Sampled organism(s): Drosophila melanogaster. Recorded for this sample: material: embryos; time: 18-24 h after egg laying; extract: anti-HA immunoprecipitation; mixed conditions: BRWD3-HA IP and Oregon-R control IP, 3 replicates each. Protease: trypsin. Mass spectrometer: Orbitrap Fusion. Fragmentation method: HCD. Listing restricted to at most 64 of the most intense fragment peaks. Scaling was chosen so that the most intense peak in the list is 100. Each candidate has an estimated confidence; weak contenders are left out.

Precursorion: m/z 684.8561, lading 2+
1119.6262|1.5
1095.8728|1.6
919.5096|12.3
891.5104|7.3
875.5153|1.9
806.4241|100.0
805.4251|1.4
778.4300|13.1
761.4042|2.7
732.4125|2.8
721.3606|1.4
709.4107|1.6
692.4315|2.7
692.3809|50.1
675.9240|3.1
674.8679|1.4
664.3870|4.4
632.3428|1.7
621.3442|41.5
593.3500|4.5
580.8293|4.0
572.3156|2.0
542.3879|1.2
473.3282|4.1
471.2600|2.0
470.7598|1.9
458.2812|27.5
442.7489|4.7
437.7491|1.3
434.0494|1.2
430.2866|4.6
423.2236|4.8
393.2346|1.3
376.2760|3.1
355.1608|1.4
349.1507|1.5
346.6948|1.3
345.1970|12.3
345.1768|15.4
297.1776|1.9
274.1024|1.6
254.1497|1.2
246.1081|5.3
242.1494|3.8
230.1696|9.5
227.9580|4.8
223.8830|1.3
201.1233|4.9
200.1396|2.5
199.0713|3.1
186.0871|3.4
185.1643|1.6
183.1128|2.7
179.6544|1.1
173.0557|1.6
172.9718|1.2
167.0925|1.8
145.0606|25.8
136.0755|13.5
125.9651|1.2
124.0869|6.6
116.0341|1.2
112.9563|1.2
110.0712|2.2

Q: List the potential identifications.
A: [+229.1629]-DLYANIVMSGG [0.95]

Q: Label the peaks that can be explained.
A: 345.1970 [b1], 458.2812 [b2], 621.3442 [b3], 692.3809 [b4], 806.4241 [b5], 919.5096 [b6], 430.2866 [a2], 593.3500 [a3], 664.3870 [a4], 778.4300 [a5], 891.5104 [a6], 145.0606 [int SG], 186.0871 [int AN], 349.1507 [int YAN], 136.0755 [Y immonium], 230.1696 [cleaved tag]

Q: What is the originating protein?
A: Actin-87E (Act87E, P10981), residues 293 to 303; it is shared, with other genes numbering 3.

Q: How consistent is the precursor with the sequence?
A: The calculated m/z equals 684.8552; accordingly, the error equals +1.4 ppm.